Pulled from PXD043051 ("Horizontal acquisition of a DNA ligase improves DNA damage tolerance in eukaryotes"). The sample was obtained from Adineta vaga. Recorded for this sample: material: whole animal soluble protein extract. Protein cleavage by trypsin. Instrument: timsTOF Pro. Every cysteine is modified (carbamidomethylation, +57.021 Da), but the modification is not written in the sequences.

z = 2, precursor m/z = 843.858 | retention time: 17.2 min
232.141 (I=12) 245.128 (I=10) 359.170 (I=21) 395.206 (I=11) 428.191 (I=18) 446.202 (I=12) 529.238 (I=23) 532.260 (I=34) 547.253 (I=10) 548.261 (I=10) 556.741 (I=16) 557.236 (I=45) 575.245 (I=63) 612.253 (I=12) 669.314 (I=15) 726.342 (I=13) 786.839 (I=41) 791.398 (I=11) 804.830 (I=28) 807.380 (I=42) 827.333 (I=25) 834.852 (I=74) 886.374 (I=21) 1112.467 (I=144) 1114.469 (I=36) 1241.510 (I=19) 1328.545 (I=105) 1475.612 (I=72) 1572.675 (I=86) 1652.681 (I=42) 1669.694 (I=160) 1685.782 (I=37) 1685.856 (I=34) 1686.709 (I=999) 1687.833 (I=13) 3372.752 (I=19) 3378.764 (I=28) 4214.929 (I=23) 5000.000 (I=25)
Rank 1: NPFSEPECGHHYGR (confident, 99%)
Chemical formula: C72H99N23O23S
Theoretical neutral mass: 1685.7005 Da
Share of listed intensity explained: 76%
Bond coverage: 11 of 13
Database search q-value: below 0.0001
Measured neutral mass: 1685.701 Da
Order taken from the database: P6-E7, G13-R14
Peak identities:
y2: 232.141
b3: 359.170
y3: 395.206
b4-H2O: 428.191
b4: 446.202
y4: 532.260
a5: 547.253
y9(2+): 556.741
b5-H2O: 557.236
b5: 575.245
y10-H2O(2+): 612.253
y5: 669.314
y6: 726.342
y13(2+): 786.839
precursor-H2O(2+): 834.852
y7: 886.374
y9: 1112.467
y10: 1241.510
y11: 1328.545
y12: 1475.612
y13: 1572.675
precursor: 1686.709